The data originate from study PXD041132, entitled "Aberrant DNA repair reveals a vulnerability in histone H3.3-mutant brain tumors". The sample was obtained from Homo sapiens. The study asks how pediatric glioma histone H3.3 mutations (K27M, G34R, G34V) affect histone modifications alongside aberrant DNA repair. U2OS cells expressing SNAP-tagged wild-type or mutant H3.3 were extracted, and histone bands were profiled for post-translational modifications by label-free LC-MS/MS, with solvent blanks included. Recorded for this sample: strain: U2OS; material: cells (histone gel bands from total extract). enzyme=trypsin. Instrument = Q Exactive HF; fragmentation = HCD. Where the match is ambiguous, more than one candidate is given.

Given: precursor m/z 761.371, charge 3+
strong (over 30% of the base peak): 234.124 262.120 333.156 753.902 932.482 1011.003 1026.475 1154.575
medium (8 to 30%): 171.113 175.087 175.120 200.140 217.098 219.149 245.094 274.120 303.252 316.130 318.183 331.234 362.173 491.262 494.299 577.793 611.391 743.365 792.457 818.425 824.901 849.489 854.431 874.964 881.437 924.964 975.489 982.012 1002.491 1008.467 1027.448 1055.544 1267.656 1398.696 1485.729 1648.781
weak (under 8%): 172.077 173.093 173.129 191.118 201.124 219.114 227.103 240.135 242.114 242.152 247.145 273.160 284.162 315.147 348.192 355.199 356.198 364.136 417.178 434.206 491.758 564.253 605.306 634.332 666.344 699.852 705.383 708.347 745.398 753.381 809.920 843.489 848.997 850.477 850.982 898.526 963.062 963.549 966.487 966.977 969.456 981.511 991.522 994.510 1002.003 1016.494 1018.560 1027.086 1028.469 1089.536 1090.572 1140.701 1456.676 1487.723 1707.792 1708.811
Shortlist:
1. NFATSLYSMIKGDTSGDYK[Propionyl]K: 0.85
2. none of these: 0.15
PTMs: propionylation on K19; Molecular formula: C101H156N24O34S; Calculated monoisotopic mass: 2281.0936 Da; Intensity explained: 55%; Bonds covered: 16 of 19; Source protein: Annexin A5 (ANXA5, P08758); Location: 291-310; Taxon: Homo sapiens
Fragment matches:
* 331.23 = y2
* 494.30 = y3
* 666.34 = y5
* 753.38 = y6
* 854.43 = y7
* 969.46 = y8
* 1026.48 = y9
* 1154.58 = y10
* 577.79 = y10 2+
* 1267.66 = y11
* 634.33 = y11 2+
* 1398.70 = y12
* 699.85 = y12 2+
* 1485.73 = y13
* 743.37 = y13 2+
* 1648.78 = y14
* 824.90 = y14 2+
* 881.44 = y15 2+
* 924.96 = y16 2+
* 975.49 = y17 2+
* 1011.00 = y18 2+
* 262.12 = b2
* 333.16 = b3
* 434.21 = b4
* 1008.47 = y9-H2O
* 966.49 = y17-H2O 2+
* 966.98 = y17-NH3 2+
* 1002.00 = y18-H2O 2+
* 1002.49 = y18-NH3 2+
* 245.09 = b2-NH3
* 315.15 = b3-H2O
* 316.13 = b3-NH3
* 417.18 = b4-NH3
* 234.12 = a2
* 173.09 = AT internal
* 173.13 = SL-CO internal
* 191.12 = FA-CO internal
* 201.12 = SL internal
* 219.11 = FA internal
* 348.19 = YK[Propionyl] internal